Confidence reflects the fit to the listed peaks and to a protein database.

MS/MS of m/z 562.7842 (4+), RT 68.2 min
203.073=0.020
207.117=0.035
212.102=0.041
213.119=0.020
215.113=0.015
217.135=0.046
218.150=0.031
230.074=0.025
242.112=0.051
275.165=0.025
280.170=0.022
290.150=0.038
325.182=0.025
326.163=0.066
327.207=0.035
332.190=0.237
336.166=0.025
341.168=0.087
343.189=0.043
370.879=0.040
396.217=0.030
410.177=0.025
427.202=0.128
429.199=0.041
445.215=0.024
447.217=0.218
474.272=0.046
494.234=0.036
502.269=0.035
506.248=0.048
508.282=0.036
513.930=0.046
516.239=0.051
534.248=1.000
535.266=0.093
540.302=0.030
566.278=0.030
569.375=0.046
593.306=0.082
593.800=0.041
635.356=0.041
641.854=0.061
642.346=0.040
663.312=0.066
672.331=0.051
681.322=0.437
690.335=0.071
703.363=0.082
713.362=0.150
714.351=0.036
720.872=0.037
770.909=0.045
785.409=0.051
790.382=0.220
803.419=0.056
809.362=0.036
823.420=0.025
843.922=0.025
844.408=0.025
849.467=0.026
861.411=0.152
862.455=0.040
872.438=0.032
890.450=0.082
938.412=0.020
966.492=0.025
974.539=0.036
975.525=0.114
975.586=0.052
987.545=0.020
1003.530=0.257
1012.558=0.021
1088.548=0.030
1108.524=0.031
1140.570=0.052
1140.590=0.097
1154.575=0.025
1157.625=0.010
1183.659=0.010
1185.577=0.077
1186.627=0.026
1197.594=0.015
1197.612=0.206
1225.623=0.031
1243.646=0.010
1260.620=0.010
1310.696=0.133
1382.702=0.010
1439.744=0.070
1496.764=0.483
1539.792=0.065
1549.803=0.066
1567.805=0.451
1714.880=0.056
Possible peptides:
  WRYPSLSLHGIEGAFSDGGAK [near certain, 98%]
PTMs: none
Formula: C102H150N28O30
Monoisotopic mass: 2247.1073 Da
Mass error: +0.2 ppm
Intensity explained: 63%
Neutral mass: 2247.108 Da
Ions assigned: 218.150 y2; 325.182 b2-H2O; 326.163 b2-NH3; 332.190 y4; 341.168 y7++; 343.189 b2; 447.217 y5; 502.269 b8++; 506.248 b3; 516.239 y6-H2O; 534.248 y6; 663.312 y7-H2O; 672.331 b5-H2O; 681.322 y7; 690.335 b5; 714.351 y15-H2O++; 785.409 b6-H2O; 803.419 b6; 823.420 y17++; 862.455 a7; 872.438 b7-H2O; 890.450 b7; 938.412 y10; 1003.530 b8; 1108.524 y12; 1140.590 b9; 1197.612 b10; 1310.696 b11; 1439.744 b12; 1496.764 b13; 1549.803 b14-H2O; 1567.805 b14; 1714.880 b15

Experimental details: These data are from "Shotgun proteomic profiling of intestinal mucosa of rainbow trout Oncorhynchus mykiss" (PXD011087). The sample under study is from Oncorhynchus mykiss. The sample was digested using trypsin. Instrument for these spectra: TripleTOF 5600.